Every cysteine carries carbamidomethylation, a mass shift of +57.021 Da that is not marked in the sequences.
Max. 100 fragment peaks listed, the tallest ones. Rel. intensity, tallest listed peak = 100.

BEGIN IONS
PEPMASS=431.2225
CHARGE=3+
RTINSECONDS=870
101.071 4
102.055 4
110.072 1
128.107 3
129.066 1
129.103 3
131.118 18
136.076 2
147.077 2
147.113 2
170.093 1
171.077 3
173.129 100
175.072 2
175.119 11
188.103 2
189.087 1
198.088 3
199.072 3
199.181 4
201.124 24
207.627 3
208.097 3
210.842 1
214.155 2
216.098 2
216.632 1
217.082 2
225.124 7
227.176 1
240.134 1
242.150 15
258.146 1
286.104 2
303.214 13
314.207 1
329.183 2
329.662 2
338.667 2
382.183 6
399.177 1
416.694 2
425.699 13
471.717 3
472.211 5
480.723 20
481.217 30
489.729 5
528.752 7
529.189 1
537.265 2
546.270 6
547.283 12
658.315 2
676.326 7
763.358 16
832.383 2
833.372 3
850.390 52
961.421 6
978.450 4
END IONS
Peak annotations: Imm-Q (101.071), Imm-E (102.055), int. SS-CO (147.077), a2 (173.129), int. SS (175.072), y1 (175.119), int. QS-CO (188.103), int. SE-CO (189.087), int. QS-H2O (198.088), int. SE-H2O (199.072), int. LL-CO (199.181), b2 (201.124), y3-H2O 2+ (207.627), int. LQ-CO (214.155), int. QS (216.098), y3 2+ (216.632), int. SE (217.082), int. LL (227.176), int. EK-H2O (240.134), int. LQ (242.150), int. EK (258.146), y2 (303.214), b3 (314.207), int. LQS (329.183), y5-H2O 2+ (329.662), y5 2+ (338.667), y6 2+ (382.183), y7-H2O 2+ (416.694), y7 2+ (425.699), y8-H2O 2+ (480.723), y8-NH3 2+ (481.217), y8 2+ (489.729), y9-H2O 2+ (537.265), y9 2+ (546.270), y4 (547.283), y5-H2O (658.315), y5 (676.326), y6 (763.358), y7-H2O (832.383), y7-NH3 (833.372), y7 (850.390), y8-NH3 (961.421), y8 (978.450)
Interpretation: SLLQSSEDEKR, probability 99%
Modified residues: none
Precursor error: +3.2 ppm
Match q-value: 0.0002
Protein: Major antigen-like (LOC116302485, A0A6P8ILG1)
Position in protein: 773-783
Precursor neutral mass: 1290.646 Da
Order taken from the database: S1-L2

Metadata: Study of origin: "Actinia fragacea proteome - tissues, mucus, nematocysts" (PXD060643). The sample was sourced from Actinia fragacea. The sample: extract: SDT buffer protein extract, trypsin digest. Cleaved with trypsin. Instrument = Q Exactive HF; fragmentation = HCD.